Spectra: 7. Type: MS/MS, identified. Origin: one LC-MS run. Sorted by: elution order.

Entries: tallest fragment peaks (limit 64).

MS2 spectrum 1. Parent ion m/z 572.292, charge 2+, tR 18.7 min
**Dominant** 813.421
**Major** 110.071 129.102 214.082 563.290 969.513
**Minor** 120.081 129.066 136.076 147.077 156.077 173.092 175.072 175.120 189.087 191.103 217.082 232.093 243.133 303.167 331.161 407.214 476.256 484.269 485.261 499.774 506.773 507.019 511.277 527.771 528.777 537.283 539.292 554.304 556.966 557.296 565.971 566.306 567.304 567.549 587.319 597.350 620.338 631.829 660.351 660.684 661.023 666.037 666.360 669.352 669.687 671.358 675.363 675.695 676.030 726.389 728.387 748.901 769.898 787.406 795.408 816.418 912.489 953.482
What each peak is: 110.071 is H immonium | 147.077 is a2 | 173.092 is y2-H2O | 175.072 is b2 | 189.087 is internal SE-CO | 191.103 is y2 | 214.082 is b3-H2O | 217.082 is internal SE | 232.093 is b3 | 243.133 is internal EI | 303.167 is a4 | 331.161 is b4 | 407.214 is y7++ | 476.256 is y9-H2O++ | 484.269 is y4 | 485.261 is y9++ | 527.771 is b10++ | 528.777 is y10++ | 563.290 is parent-H2O++ | 597.350 is y5 | 726.389 is y6 | 795.408 is y7-H2O | 813.421 is y7 | 816.418 is b8 | 912.489 is y8 | 953.482 is b9 | 969.513 is y9
Sequences that fit: {"SSGVSEIRHTA": "99%"}
Modifications: none; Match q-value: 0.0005; From protein: Heat shock protein beta-1 (HSPB1, P04792); Observed mass: 1142.569 Da

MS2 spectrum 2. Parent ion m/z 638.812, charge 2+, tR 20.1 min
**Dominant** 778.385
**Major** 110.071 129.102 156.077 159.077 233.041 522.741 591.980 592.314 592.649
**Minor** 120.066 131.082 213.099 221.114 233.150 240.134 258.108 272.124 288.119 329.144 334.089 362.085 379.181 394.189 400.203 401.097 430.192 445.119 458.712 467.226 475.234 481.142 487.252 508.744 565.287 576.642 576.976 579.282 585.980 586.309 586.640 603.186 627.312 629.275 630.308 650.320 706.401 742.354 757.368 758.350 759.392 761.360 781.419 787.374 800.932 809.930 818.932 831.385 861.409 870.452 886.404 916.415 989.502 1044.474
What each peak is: 110.071 is H immonium | 120.066 is y1 | 131.082 is a2 | 159.077 is b2 | 233.150 is y2 | 288.119 is b3 | 394.189 is b7++ | 458.712 is b8++ | 487.252 is b5 | 522.741 is b9++ | 579.282 is b10++ | 627.312 is y5 | 650.320 is b6 | 787.374 is b7 | 861.409 is y7 | 916.415 is b8 | 989.502 is y8 | 1044.474 is b9
Sequences that fit: {"SAEKAYHEQLT": "99%"}
Modifications: none; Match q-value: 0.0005; From protein: Tubulin alpha-1C chain (TUBA1C, Q9BQE3); Observed mass: 1275.609 Da

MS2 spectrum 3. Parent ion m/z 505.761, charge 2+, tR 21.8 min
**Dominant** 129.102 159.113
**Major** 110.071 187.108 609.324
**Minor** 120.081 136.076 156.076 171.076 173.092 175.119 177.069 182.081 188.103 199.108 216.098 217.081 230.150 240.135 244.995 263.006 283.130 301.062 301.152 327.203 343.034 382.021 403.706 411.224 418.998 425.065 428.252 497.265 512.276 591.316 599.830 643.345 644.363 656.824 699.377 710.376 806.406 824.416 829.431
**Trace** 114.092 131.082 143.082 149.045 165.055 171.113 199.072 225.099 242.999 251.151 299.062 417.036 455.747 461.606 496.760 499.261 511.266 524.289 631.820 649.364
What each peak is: 136.076 is Y immonium | 159.113 is a2 | 171.113 is internal TP-CO | 182.081 is y1 | 187.108 is b2 | 188.103 is internal NT-CO | 199.108 is internal TP | 216.098 is internal NT | 230.150 is internal TK | 283.130 is y2 | 301.152 is b3 | 327.203 is internal PTK | 403.706 is y7-H2O++ | 411.224 is y3 | 428.252 is internal TPTK | 496.760 is parent-H2O++ | 497.265 is parent-H2O++ 13C | 512.276 is y4 | 591.316 is y5-H2O | 609.324 is y5 | 710.376 is y6 | 806.406 is y7-H2O | 824.416 is y7
Sequences that fit: {"SVNTPTKTY": "99%"}
Modifications: none; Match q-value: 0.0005; From protein: UDP-glucose 6-dehydrogenase (UGDH, O60701); Observed mass: 1009.507 Da

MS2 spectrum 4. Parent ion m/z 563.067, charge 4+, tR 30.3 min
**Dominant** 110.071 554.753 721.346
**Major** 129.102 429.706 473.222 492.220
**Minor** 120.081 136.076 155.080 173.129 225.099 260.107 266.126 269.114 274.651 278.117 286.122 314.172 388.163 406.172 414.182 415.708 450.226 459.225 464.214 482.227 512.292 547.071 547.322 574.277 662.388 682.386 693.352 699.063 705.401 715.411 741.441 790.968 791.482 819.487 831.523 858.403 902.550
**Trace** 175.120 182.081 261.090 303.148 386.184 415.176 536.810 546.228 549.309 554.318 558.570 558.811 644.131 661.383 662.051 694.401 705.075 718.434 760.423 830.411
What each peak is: 110.071 is H immonium | 266.126 is b2 | 547.071 is parent-CH4SO++++ | 547.322 is parent-CH4SO++++ 13C | 558.570 is parent-H2O++++ | 558.811 is parent-NH3++++ | 662.051 is y18+++ | 662.388 is y18+++ 13C | 682.386 is b18+++ | 715.411 is b19+++ | 718.434 is y6 | 741.441 is y13++ | 790.968 is y14++ | 819.487 is y15++ | 831.523 is y7 | 902.550 is y8
Sequences that fit: {"HQAM[Oxidation]KGVGTRHKALIRIMVS": "90%"}
Modifications: oxidation on M4; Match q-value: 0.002; From protein: Annexin A1 (ANXA1, P04083); Observed mass: 2248.239 Da
Likely interfering peptide: RTGGMAFHSY (2+), giving 182.081 is y1 | 269.114 is y2 | 406.172 is y3 | 574.277 is b6 | 721.346 is b7 | 858.403 is b8

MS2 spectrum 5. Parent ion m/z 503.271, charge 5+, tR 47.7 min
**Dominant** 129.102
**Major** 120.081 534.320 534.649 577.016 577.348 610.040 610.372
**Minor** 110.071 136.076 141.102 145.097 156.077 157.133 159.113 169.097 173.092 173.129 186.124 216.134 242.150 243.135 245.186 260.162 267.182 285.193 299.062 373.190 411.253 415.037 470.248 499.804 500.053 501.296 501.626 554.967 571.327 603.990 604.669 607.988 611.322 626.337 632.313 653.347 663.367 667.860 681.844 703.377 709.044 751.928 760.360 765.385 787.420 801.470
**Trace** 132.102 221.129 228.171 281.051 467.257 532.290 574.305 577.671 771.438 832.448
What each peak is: 110.071 is H immonium | 120.081 is F immonium | 145.097 is a2 | 156.077 is y1 | 173.092 is b2 | 285.193 is internal KGV | 467.257 is b5-H2O | 470.248 is y4 | 554.967 is y15+++ | 603.990 is y16+++ | 611.322 is y11++ | 626.337 is y6 | 667.860 is y12++ | 703.377 is b7 | 709.044 is y19+++ | 787.420 is y14-H2O++
Sequences that fit: {"ATSKPAFFAEKLHQAMKGVGTRH": "90%"}
Modifications: none; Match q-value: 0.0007; From protein: Annexin A1 (ANXA1, P04083); Observed mass: 2511.319 Da

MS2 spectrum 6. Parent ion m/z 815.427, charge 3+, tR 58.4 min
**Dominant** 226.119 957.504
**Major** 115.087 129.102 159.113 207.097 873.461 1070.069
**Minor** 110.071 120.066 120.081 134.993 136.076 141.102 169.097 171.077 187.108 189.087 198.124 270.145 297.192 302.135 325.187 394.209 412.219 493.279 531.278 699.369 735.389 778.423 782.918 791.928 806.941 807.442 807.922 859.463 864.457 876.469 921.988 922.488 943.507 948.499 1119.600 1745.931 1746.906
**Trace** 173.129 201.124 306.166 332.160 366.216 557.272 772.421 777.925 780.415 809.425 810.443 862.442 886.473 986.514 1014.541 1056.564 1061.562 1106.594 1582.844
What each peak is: 120.066 is y1 | 120.081 is F immonium | 136.076 is Y immonium | 159.113 is a2 | 169.097 is b2-H2O | 173.129 is internal SI-CO | 187.108 is b2 | 189.087 is y2-H2O | 198.124 is internal PQ-CO | 201.124 is internal SI | 207.097 is y2 | 226.119 is internal PQ | 302.135 is b3 | 306.166 is y3 | 325.187 is internal PQV | 332.160 is internal YPA | 394.209 is internal PAPQ | 412.219 is internal PQVS | 493.279 is internal PAPQV | 531.278 is y5 | 699.369 is y7 | 735.389 is b13++ | 782.918 is b14-H2O++ | 791.928 is b14++ | 809.425 is parent-H2O+++ | 864.457 is b15-H2O++ | 873.461 is b15++ | 921.988 is b16++ | 922.488 is b16++ 13C | 948.499 is b17-H2O++ | 957.504 is b17++ | 1070.069 is b19++ | 1119.600 is b20++ | 1582.844 is b14
Sequences that fit: {"SVDYGKKSKLEFSIYPAPQVST": "99%"}
Modifications: none; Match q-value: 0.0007; Observed mass: 2443.259 Da

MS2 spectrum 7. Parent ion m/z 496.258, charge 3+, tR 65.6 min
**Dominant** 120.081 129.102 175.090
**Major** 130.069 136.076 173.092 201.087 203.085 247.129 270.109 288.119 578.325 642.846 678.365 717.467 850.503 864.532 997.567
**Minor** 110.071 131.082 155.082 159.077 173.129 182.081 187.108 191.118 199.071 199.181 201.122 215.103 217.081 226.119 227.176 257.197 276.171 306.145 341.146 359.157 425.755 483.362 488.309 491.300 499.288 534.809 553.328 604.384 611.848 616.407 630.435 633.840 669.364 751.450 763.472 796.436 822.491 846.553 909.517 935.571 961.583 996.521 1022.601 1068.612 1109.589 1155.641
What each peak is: 120.081 is F immonium | 131.082 is internal SA-CO | 159.077 is internal SA | 173.092 is internal AE-CO | 175.090 is a2 | 199.071 is internal ES-H2O | 199.181 is internal LL-CO | 201.087 is internal AE | 203.085 is b2 | 217.081 is internal ES | 227.176 is internal LL | 247.129 is y2 | 257.197 is internal KK | 270.109 is internal AES-H2O | 276.171 is internal FK | 288.119 is internal AES | 306.145 is internal SAF | 359.157 is internal AESA | 425.755 is y7++ | 483.362 is internal KKLL | 488.309 is y4 | 491.300 is internal SFKK | 499.288 is y8++ | 534.809 is y9++ | 578.325 is y10++ | 616.407 is y5 | 633.840 is y11-H2O++ | 642.846 is y11++ | 669.364 is y12-H2O++ | 678.365 is y12++ | 763.472 is y6 | 850.503 is y7 | 997.567 is y8 | 1068.612 is y9 | 1155.641 is y10
Sequences that fit: {"MAESAFSFKKLLD": "99%"}
Modifications: none; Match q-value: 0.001; From protein: COP9 signalosome complex subunit 8 (COPS8, Q99627); Observed mass: 1485.752 Da

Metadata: The study's record names Escherichia coli and Homo sapiens. Sample details: strain: A549; material: cells. Was there a digestion step? No, the peptides were measured without protease treatment. Acquisition: HCD on Orbitrap Exploris 480.